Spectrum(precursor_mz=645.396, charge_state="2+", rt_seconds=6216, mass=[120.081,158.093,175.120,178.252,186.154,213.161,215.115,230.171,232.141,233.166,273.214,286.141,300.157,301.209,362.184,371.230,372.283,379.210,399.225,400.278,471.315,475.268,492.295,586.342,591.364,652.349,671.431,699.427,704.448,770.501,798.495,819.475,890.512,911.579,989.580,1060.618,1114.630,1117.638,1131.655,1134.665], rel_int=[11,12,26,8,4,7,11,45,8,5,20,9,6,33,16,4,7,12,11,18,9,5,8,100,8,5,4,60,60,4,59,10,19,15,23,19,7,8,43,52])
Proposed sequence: [TMT6plex]-AVADIVIFGR 0.99
Elemental formula: C57[13C]4H101N14[15N]O15 | Bond coverage: 9 of 9 | From protein: Urocanate reductase (Dhaf_4309, B8FUP4) | Protein positions: 465-474 | Precursor neutral mass: 1288.777 Da | Order taken from the database: none
Annotation:
120.08  immonium F
158.09  y1-NH3
175.12  y1
213.16  IV internal
215.12  y2-NH3
230.17  intact tag
232.14  y2
273.21  a1
286.14  VAD internal
300.16  ADI internal
301.21  b1
362.18  y3-NH3
372.28  a2
379.21  y3
399.23  VADI internal
400.28  b2
471.32  b3
475.27  y4-NH3
492.30  y4
586.34  b4
591.36  y5
671.43  a5
699.43  b5
704.45  y6
770.50  a6
798.50  b6
819.48  y7
890.51  y8
911.58  b7
989.58  y9

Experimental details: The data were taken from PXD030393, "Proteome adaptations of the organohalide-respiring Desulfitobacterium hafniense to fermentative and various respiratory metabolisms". The sample derives from Desulfitobacterium hafniense DCB-2. Experimental condition: strain: DCB-2; material: cells; extract: OFF-Gel peptide fraction; fraction: 03. The sample was digested using trypsin. Recorded with HCD fragmentation (instrument: Orbitrap Fusion Lumos).